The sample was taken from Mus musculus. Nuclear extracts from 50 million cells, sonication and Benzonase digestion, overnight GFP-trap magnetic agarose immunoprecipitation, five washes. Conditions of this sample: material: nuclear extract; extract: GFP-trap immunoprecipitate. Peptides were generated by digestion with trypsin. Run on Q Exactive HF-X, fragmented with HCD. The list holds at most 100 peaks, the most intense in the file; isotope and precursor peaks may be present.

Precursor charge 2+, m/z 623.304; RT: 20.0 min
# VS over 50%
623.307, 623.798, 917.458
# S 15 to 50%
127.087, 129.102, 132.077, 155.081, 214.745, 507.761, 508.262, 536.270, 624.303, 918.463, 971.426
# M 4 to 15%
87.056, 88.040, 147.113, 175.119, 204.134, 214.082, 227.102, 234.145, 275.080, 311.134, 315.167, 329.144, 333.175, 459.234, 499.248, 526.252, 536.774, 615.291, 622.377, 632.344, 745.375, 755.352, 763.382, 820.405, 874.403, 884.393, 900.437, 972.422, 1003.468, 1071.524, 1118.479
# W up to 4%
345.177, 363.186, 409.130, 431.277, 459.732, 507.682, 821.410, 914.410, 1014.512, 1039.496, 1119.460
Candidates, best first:
  SSGPPGMSNQKR: 0.99
Modifications: none | Formula: C49H84N18O18S | Theoretical neutral mass: 1244.5932 Da | Bond coverage: 8 of 11 | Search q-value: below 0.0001 | Protein's organism: Mus musculus | Stretches of unproven order: S8-N9, Q10-K11
Matched peaks: 917.458 (y8); 507.761 (y9++); 536.270 (y10++); 508.262 (y9++ isotope); 155.081 (int. GP); 918.463 (y8 isotope); 127.087 (int. GP-CO); 745.375 (y6-H2O); 175.119 (y1); 820.405 (y7); 536.774 (y10++ isotope); 632.344 (y5); 214.082 (b3-H2O); 459.234 (y8++); 329.144 (b4); 87.056 (imm. N); 763.382 (y6); 311.134 (b4-H2O); 900.437 (y8-NH3); 1071.524 (y10); 499.248 (y9-NH3++); 821.410 (y7 isotope); 459.732 (y8++ isotope); 1014.512 (y9); 431.277 (y3)